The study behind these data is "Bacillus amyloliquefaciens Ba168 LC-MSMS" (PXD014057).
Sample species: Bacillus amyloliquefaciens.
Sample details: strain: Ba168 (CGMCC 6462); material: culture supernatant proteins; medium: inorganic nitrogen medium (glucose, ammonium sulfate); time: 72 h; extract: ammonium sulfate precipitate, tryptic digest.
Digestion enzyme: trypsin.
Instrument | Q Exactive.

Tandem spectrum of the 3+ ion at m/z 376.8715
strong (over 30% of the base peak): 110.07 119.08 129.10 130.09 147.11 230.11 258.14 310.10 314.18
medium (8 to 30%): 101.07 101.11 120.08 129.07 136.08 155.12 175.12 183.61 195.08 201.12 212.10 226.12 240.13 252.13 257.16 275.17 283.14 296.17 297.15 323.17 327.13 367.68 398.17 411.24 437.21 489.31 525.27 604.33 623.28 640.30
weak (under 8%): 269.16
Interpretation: KNAPNDLTQK
Confidence: 99%
Also possible: none found
Modifications: none; Formula: C47H81N15O17; Calculated monoisotopic mass: 1127.5935 Da; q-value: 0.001; Protein: IseA DL-endopeptidase inhibitor family protein (PV946_00025, A0AAP3YBX0); Position in protein: 24-33; Observed mass: 1127.593 Da; Residues whose order the peaks leave open: K1-A3, L7-T8
Ions assigned:
ion	m/z
y1-H2O+	129.10
y1+	147.11
b3+	314.18
y2-NH3+	258.14
y1-NH3+	130.09
internal-TQ	230.11
b3-NH3+	297.15
b6+	640.30
internal-PND	327.13
b6-NH3+	623.28
internal-PN	212.10
b3-H2O+	296.17
b2-NH3+	226.12
b5+	525.27
b4+	411.24
y2-H2O+	257.16
y2+	275.17
Q immonium	101.07
y4+	489.31
y5+	604.33
a1+	101.11
internal-APND	398.17
internal-NAP	283.14